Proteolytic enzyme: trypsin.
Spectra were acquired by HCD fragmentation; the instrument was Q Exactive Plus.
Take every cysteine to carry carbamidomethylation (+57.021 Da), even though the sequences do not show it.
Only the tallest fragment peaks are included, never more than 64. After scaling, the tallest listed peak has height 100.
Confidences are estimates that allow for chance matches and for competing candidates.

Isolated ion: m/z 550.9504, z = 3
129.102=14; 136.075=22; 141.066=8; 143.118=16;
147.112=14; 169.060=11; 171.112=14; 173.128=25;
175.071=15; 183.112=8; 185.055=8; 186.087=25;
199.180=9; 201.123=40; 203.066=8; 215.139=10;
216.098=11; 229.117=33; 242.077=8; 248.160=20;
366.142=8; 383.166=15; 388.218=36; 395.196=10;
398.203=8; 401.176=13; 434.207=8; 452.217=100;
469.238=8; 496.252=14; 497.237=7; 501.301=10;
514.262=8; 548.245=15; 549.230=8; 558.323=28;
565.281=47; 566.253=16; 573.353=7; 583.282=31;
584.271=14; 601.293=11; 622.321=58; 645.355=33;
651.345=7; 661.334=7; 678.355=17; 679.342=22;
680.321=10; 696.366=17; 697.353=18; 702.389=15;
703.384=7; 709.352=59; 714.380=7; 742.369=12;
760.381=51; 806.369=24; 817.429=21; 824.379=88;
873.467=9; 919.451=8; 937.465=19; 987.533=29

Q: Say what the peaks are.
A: [(129.102, "y1-H2O"), (143.118, "internal-GI-CO"), (147.112, "y1"), (169.060, "b2-NH3"), (171.112, "internal-GI"), (173.128, "internal-LS-CO"), (175.071, "internal-DS-CO"), (183.112, "internal-LS-H2O"), (185.055, "internal-DS-H2O"), (186.087, "b2"), (201.123, "internal-LS"), (203.066, "internal-DS"), (215.139, "internal-TL"), (216.098, "internal-NT"), (229.117, "internal-ID"), (248.160, "y2"), (383.166, "b4-H2O"), (388.218, "y4-CH4SO"), (395.196, "y3"), (401.176, "b4"), (434.207, "y4-H2O"), (452.217, "y4"), (469.238, "y9²⁺"), (496.252, "b5-H2O"), (497.237, "b5-NH3"), (501.301, "y5-CH4SO"), (514.262, "b5"), (558.323, "y6-CH4SO"), (583.282, "b6-H2O"), (584.271, "b6-NH3"), (601.293, "b6"), (622.321, "y6"), (645.355, "y7-CH4SO"), (696.366, "b7-H2O"), (697.353, "b7-NH3"), (709.352, "y7"), (714.380, "b7"), (760.381, "y8-CH4SO"), (806.369, "y8-H2O"), (824.379, "y8"), (873.467, "y9-CH4SO"), (919.451, "y9-H2O"), (937.465, "y9")]

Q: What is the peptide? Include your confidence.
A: ANNTLSIIDSGIGM(ox)TK (very strong)

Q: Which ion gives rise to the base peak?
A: You are looking at y4 at m/z 452.217, which corresponds to the last 4 residues (GMTK), charge 1+.

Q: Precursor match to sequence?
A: The calculated value is m/z 550.9504, and the resulting error is 0.0 ppm.

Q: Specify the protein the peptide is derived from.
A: Histidine kinase/HSP90-like ATPase domain-containing protein (AXG93_523s1080, A0A176VW23), residues 202 to 217; number of other genes with the same peptide: 1.

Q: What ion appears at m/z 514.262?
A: The peak at m/z 514.262 is b5: the first 5 residues (ANNTL), charge 1+.